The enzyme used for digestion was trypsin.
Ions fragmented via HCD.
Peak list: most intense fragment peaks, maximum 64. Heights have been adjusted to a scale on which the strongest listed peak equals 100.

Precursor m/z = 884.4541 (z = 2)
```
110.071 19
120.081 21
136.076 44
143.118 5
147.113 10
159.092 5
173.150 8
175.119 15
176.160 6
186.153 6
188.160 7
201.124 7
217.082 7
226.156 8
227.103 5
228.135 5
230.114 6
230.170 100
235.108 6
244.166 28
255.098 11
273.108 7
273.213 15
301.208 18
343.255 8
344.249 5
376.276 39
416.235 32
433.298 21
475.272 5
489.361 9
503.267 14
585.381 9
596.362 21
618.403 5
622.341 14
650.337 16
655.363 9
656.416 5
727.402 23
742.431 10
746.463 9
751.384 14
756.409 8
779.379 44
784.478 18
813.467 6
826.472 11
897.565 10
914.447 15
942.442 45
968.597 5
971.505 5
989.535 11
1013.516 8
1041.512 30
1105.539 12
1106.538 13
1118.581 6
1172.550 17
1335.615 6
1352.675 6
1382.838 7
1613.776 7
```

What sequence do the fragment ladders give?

A precursor at m/z 884.4541 with charge 2+ means a neutral mass of 1766.894 Da.

y series, read from the C-terminus, starting from water plus a proton (19.018):
y1 376.276: +357.258 = K(+229.16)
y2 433.298: +57.022 = G
y3 596.362: +163.064 = Y
y4 727.402: +131.040 = M
y5 826.472: +99.070 = V
y6 989.535: +163.063 = Y
y7 1118.581: +129.046 = E
y9 1352.675: +234.094 = possibly A + Y, or F + S, or H + P
Remaining mass between the last y ion and MH+: 415.23 = possibly W, or A + D, or E + G, after taking off the terminal +229.16

We read the b series from the N-terminus, starting from a proton (1.007):
b1 301.208: +300.201 = A with the terminal +229.16
b2 416.235: +115.027 = D
b3 503.267: +87.032 = S
b4 650.337: +147.070 = F
b5 779.379: +129.042 = E
b6 942.442: +163.063 = Y
b7 1041.512: +99.070 = V
b8 1172.550: +131.038 = M
b9 1335.615: +163.065 = Y
Delta mass, final b ion to full peptide (MH+ minus water): 414.28 = possibly G + K(+229.16)

The matching peptide is [+229.1629]-ADSFEYVMYGK[+229.1629]; 1766.896 Da is its calculated mass.

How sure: 99%
Fragment annotation: imm(F) 120.081, imm(Y) 136.076, tag ion 230.170, internal SF 235.108, a1 273.213, b1 301.208, y1 376.276, b2 416.235, y2 433.298, a3 475.272, b3 503.267, y3 596.362, a4 622.341, b4 650.337, y4 727.402, a5 751.384, b5 779.379, y5 826.472, a6 914.447, b6 942.442, y6 989.535, a7 1013.516, b7 1041.512, y7 1118.581, b8 1172.550, b9 1335.615, y9 1352.675